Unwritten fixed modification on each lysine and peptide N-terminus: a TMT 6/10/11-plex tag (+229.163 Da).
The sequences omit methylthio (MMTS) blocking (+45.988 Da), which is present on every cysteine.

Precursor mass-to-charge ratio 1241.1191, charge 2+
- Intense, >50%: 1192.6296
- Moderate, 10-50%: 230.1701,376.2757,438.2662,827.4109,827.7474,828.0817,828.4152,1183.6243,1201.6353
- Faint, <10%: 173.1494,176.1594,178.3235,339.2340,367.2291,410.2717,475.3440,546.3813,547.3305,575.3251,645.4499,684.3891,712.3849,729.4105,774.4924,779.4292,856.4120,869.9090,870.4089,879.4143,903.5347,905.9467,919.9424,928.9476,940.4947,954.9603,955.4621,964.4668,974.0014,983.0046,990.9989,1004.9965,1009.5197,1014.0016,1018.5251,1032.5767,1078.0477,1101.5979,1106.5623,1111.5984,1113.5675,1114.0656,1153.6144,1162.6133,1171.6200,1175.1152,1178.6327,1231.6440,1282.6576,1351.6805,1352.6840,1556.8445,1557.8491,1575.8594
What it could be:
  HAHHDLGRES[+79.9663]EEEVAVK [firm]
Formula: C97[13C]8H168N29[15N]2O36P
Share of listed intensity explained: 36%
Bond coverage: 15 of 16
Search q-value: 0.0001
From protein: Histidine rich calcium binding protein (Hrc, G5E8J6)
Organism: Mus musculus
Neutral mass: 2480.224 Da
Peaks accounted for:
ion	m/z
y_1	376.2757
y_2	475.3440
y_3	546.3813
y_4	645.4499
y_5	774.4924
y_6	903.5347
y_7	1032.5767
b_1	367.2291
b_2	438.2662
b_3	575.3251
b_4	712.3849
b_5	827.4109
b_6	940.4947
b_8	1153.6144
b_9	1282.6576
y_8-H3PO4	1101.5979
y_12-H3PO4	1556.8445
b_10-H3PO4	1351.6805
b_13-H3PO4 2+	869.9090
b_15-H3PO4 2+	954.9603
a_1	339.2340
a_2	410.2717
a_3	547.3305
a_4	684.3891
intact tag	230.1701
b_10-H3PO4 isotope	1352.6840
y_12-H3PO4 isotope	1557.8491

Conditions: The analysed material came from Mus musculus. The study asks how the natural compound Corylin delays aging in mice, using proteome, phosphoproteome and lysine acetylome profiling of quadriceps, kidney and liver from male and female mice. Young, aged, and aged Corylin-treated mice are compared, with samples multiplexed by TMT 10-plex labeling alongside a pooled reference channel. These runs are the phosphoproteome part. Experimental condition: strain: C57BL/6J; material: quadriceps muscle; extract: TiO2 phosphopeptide enrichment (acetyl-lysine flow-through); sex: male; mixed groups: young, aged, aged + Corylin, pooled reference. Digestion: trypsin. Spectra from Orbitrap Fusion Lumos.